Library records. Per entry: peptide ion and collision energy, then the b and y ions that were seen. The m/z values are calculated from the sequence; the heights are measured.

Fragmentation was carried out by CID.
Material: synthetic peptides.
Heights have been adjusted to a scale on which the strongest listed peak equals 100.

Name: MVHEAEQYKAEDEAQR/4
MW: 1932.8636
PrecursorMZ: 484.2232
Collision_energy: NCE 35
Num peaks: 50
152.092 1 y2(2+)
175.119 8 y1
187.611 10 y3(2+)
231.116 3 b2
249.112 2 b4(2+)
252.132 1 y4(2+)
284.631 7 b5(2+)
303.178 69 y2
309.646 2 y5(2+)
316.158 3 y8(3+)
349.152 41 b6(2+)
368.175 5 b3
370.512 2 y9(3+)
374.167 100 y6(2+)
374.215 100 y3
396.522 2 b10(3+)
409.686 2 y7(2+)
413.182 59 b7(2+)
413.198 59 y10(3+)
439.536 10 b11(3+)
456.213 6 y11(3+)
473.733 17 y8(2+)
477.878 21 b12(3+)
479.892 1 y12(3+)
497.218 4 b4
503.257 19 y4
520.893 62 b13(3+)
544.572 17 b14(3+)
555.265 84 y9(2+)
558.761 1 b9(2+)
568.255 22 b5
568.592 22 y14(3+)
594.279 6 b10(2+)
601.615 81 y15(3+)
618.284 9 y5
619.294 58 y10(2+)
658.801 28 b11(2+)
683.815 6 y11(2+)
697.297 24 b6
716.314 87 b12(2+)
719.334 2 y12(2+)
747.327 1 y6
780.835 99 b13(2+)
783.855 3 y13(2+)
816.354 4 b14(2+)
818.364 2 y7
825.356 5 b7
880.383 1 b15(2+)
946.459 1 y8
988.419 3 b8

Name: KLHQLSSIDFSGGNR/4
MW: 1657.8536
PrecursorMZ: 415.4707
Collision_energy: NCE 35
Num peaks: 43
127.087 1 b3(3+)
145.085 1 y2(2+)
175.119 4 y1
190.126 1 b3(2+)
202.106 4 y4(2+)
207.467 4 b5(3+)
236.478 1 b6(3+)
242.186 1 b2
245.622 12 y5(2+)
254.156 1 b4(2+)
265.489 1 b7(3+)
289.162 3 y2
303.184 2 b8(3+)
310.698 5 b5(2+)
319.156 5 y6(2+)
341.526 2 b9(3+)
346.183 12 y3
354.214 2 b6(2+)
376.670 2 y7(2+)
379.245 2 b3
390.549 10 b10(3+)
403.205 100 y4
419.559 1 b11(3+)
438.566 4 b12(3+)
454.272 6 b8(2+)
457.574 3 b13(3+)
473.232 2 y13(3+)
490.237 10 y5
507.304 1 b4
510.927 4 y14(3+)
511.785 49 b9(2+)
520.244 1 y10(2+)
576.786 2 y11(2+)
585.319 49 b10(2+)
620.388 4 b5
628.835 4 b11(2+)
637.305 1 y6
657.346 1 b12(2+)
707.420 1 b6
709.345 1 y13(2+)
794.452 1 b7
907.536 1 b8
1022.563 1 b9

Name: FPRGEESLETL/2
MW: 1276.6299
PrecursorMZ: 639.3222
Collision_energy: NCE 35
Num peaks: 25
233.150 32 y2
245.128 1 b2
294.150 1 b5(2+)
358.672 1 b6(2+)
362.192 6 y3
401.230 5 b3
402.188 1 b7(2+)
458.251 2 b4
458.730 7 b8(2+)
475.276 2 y4
517.262 7 y9(2+)
523.251 43 b9(2+)
562.308 3 y5
573.775 92 b10(2+)
587.294 7 b5
691.351 2 y6
716.336 17 b6
803.368 13 b7
820.393 1 y7
877.415 2 y8
916.452 50 b8
1033.516 4 y9
1045.495 100 b9
1130.569 1 y10
1146.543 5 b10

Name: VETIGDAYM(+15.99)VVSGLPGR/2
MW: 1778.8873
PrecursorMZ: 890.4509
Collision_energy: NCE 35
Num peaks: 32
329.193 76 y3
330.166 9 b3
442.277 8 y4
443.250 2 b4
499.299 25 y5
500.271 3 b5
583.305 1 y11(2+)
586.331 51 y6
615.298 2 b6
669.330 1 y13(2+)
685.399 16 y7
686.336 7 b7
725.872 5 y14(2+)
776.395 13 y15(2+)
784.468 11 y8
840.917 1 y16(2+)
849.399 8 b8
931.503 13 y9
996.434 3 b9
1094.566 16 y10
1095.503 12 b10
1165.603 9 y11
1194.571 24 b11
1280.630 6 y12
1281.603 15 b12
1337.652 22 y13
1338.625 14 b13
1450.736 2 y14
1451.709 100 b14
1548.761 2 b15
1551.784 1 y15
1605.783 2 b16

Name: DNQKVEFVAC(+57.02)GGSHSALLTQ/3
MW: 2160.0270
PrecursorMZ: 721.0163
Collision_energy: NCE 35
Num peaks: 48
230.077 1 b2
248.124 7 y2
293.153 1 b5(2+)
358.136 1 b3
361.208 4 y3
385.214 1 y7(2+)
431.209 1 b7(2+)
457.241 1 y9(2+)
474.292 2 y4
480.743 1 b8(2+)
486.231 1 b4
516.261 1 b9(2+)
545.329 1 y5
585.299 3 b5
596.277 1 b10(2+)
601.285 2 y12(2+)
624.788 1 b11(2+)
632.361 2 y6
650.819 3 y13(2+)
653.298 3 b12(2+)
696.814 3 b13(2+)
724.354 1 y14(2+)
765.344 2 b14(2+)
769.420 1 y7
788.875 1 y15(2+)
808.860 2 b15(2+)
838.409 2 y16(2+)
844.378 10 b16(2+)
856.452 1 y8
861.410 3 b7
900.920 40 b17(2+)
913.474 3 y9
957.462 100 b18(2+)
960.479 6 b8
966.486 1 y18(2+)
970.495 1 y10
1007.986 38 b19(2+)
1023.507 1 y19(2+)
1031.516 1 b9
1130.526 1 y11
1191.546 1 b10
1201.563 1 y12
1248.568 1 b11
1300.631 1 y13
1305.589 1 b12
1392.621 1 b13
1447.700 1 y14
1529.680 1 b14

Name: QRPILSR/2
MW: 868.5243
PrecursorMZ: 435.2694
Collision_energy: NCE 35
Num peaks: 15
175.119 9 y1
248.156 1 b4(2+)
262.151 1 y2
285.167 2 b2
293.190 2 y5(2+)
348.214 1 b6(2+)
371.240 100 y6(2+)
375.235 2 y3
382.220 4 b3
488.319 3 y4
495.304 1 b4
585.372 2 y5
608.388 6 b5
695.420 8 b6
741.473 19 y6

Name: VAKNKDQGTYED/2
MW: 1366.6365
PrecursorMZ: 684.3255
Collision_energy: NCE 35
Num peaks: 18
299.208 2 b3
413.251 12 b4
426.151 11 y3
478.204 2 y8(2+)
541.346 29 b5
553.285 30 b10(2+)
599.273 92 y10(2+)
617.807 100 b11(2+)
634.791 52 y11(2+)
656.373 44 b6
712.278 39 y6
784.431 12 b7
827.305 18 y7
942.500 28 b9
955.400 17 y8
1069.443 36 y9
1105.564 17 b10
1197.538 5 y10

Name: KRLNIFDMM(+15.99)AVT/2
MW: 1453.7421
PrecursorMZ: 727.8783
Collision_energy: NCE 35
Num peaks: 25
219.134 1 y2
285.203 1 b2
290.171 1 y3
398.287 1 b3
437.206 1 y4
444.259 2 b7(2+)
512.330 4 b4
568.247 7 y5
583.296 8 b9(2+)
618.815 21 b10(2+)
625.414 10 b5
663.831 4 y11(2+)
668.349 100 b11(2+)
683.274 6 y6
772.483 11 b6
830.342 4 y7
887.510 32 b7
943.426 2 y8
1018.550 5 b8
1057.469 2 y9
1165.586 2 b9
1170.553 1 y10
1236.623 2 b10
1326.654 2 y11
1335.691 1 b11

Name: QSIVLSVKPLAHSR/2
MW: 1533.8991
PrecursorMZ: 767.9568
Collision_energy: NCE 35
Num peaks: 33
216.098 1 b2
262.151 3 y2
329.182 6 b3
399.210 5 y3
404.743 2 y7(2+)
428.250 7 b4
428.269 7 b8(2+)
454.277 1 y8(2+)
470.247 6 y4
476.795 1 b9(2+)
533.337 1 b10(2+)
541.334 5 b5
554.335 6 y10(2+)
583.331 5 y5
603.870 13 y11(2+)
628.366 3 b6
660.411 10 y12(2+)
680.384 100 y6
703.928 11 y13(2+)
727.435 8 b7
808.479 54 y7
855.530 2 b8
907.547 19 y8
952.583 1 b9
994.579 54 y9
1065.667 1 b10
1107.663 28 y10
1136.704 2 b11
1206.732 11 y11
1273.763 2 b12
1319.816 1 y12
1360.795 2 b13
1406.848 1 y13

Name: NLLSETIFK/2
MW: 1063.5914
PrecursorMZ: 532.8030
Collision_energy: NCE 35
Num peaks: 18
228.134 21 b2
254.660 1 y4(2+)
294.181 4 y2
319.181 1 y5(2+)
341.218 26 b3
407.265 1 y3
419.239 2 y7(2+)
428.250 4 b4
475.781 3 y8(2+)
508.313 3 y4
557.293 1 b5
637.356 7 y5
658.341 1 b6
724.388 67 y6
771.425 2 b7
837.472 100 y7
918.493 1 b8
950.556 1 y8